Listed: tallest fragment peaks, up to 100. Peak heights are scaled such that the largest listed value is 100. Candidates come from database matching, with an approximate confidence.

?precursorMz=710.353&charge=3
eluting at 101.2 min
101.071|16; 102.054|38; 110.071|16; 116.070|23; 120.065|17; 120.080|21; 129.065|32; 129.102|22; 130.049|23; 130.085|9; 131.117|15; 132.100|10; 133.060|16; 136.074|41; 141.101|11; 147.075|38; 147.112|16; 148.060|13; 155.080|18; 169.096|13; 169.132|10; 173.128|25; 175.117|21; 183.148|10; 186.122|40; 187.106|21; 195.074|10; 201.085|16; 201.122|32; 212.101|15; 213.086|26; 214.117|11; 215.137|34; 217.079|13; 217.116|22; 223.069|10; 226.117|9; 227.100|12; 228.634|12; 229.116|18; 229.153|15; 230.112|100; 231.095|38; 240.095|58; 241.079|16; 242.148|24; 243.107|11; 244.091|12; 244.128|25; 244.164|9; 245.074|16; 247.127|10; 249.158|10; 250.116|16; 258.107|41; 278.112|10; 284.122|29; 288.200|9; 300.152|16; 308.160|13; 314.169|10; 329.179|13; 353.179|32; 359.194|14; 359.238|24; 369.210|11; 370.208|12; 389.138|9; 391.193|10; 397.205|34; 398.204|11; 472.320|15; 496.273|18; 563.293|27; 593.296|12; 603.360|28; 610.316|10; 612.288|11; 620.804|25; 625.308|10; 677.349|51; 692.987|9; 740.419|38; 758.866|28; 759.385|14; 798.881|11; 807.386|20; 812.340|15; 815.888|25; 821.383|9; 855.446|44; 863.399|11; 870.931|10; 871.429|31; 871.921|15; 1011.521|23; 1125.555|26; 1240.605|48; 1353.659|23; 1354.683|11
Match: EQLQNYLDNGVDHMLALR
Match confidence: very high
PTMs: none
Formula: C91H145N27O30S
Calculated mass: 2128.0371 Da
Explained intensity: 40%
Bonds covered: 13 of 17
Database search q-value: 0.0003
Fragment ions:
175.117 → y1 +R
288.200 → y2 +L
359.238 → y3 +A
472.320 → y4 +L
603.360 → y5 +M
740.419 → y6 +H
855.446 → y7 +D
1011.521 → y9 +GV
563.293 → y10 2+ +N
1240.605 → y11 +D
620.804 → y11 2+
677.349 → y12 2+ +L
815.888 → y14 2+ +NY
258.107 → b2 +EQ
612.288 → y11-NH3 2+
807.386 → y14-NH3 2+
870.931 → y15-H2O 2+
240.095 → b2-H2O
241.079 → b2-NH3
353.179 → b3-H2O
871.429 → b7-H2O
102.054 → a1
230.112 → a2
370.208 → int QLQ
391.193 → int NYL
101.071 → immonium Q
110.071 → immonium H
136.074 → immonium Y

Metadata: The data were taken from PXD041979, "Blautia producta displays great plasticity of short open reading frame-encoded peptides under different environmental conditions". Sample source (organism): Blautia producta ATCC 27340 = DSM 2950. Conditions of this sample: strain: DSM 2950; genome: CP039126; material: cells; time: exponential phase; medium: YCFA; extract: low-molecular-weight fraction, basic depletion (ACN/TEAB). Proteins were subjected to digestion with trypsin. Fragmentation technique: HCD.